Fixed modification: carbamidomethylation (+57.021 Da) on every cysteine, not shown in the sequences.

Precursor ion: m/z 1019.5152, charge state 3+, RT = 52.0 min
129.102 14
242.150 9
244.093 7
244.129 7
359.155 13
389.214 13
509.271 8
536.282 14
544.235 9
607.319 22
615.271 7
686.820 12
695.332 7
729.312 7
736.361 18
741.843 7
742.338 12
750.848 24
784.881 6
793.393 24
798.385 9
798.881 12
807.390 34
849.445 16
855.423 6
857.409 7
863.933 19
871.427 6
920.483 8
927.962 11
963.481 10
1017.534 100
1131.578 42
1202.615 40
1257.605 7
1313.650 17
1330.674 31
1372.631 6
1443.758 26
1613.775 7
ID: KDN[Deamidated]ANANKGTLEDQIIQANPALEAFGNAK
Estimated probability: 85%
Other candidates: KDNAN[Deamidated]ANKGTLEDQIIQANPALEAFGNAK, probability 15%
The fragments leave the site open.
PTMs: deamidation on N3
From protein: Myosin-6 (MYH6, P13533)
Protein's organism: Homo sapiens
Assigned peaks for the first candidate:
389.214  y4
536.282  y5 +F
607.319  y6 +A
736.361  y7 +E
849.445  y8 +L
920.483  y9 +A
1017.534  y10 +P
509.271  y10^2
1131.578  y11 +N
1202.615  y12 +A
1330.674  y13 +Q
1443.758  y14 +I
244.129  b2 +KD
359.155  b3 +N[Deamidated]
544.235  b5 +AN
615.271  b6 +A
729.312  b7 +N
857.409  b8 +K
1257.605  b12
1372.631  b13 +D
686.820  b13^2
750.848  b14^2 +Q
1613.775  b15 +I
807.390  b15^2
863.933  b16^2 +I
927.962  b17^2 +Q
963.481  b18^2 +A
129.102  y1-18
1313.650  y13-17
741.843  b14-18^2
742.338  b14-17^2
798.385  b15-18^2
798.881  b15-17^2
855.423  b16-17^2
242.150  int. QI
244.093  int. DQ

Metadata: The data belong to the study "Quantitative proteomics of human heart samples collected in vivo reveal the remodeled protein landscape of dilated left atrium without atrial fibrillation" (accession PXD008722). The sample originates from Homo sapiens. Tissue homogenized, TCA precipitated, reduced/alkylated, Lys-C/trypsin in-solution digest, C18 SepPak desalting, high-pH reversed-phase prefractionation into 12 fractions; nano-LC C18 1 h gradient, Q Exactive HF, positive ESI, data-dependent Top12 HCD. Experimental condition: material: right atrium biopsy; clinical group: mitral valve regurgitation; fraction: 6. For digestion, trypsin was used. Method used for fragmentation: HCD.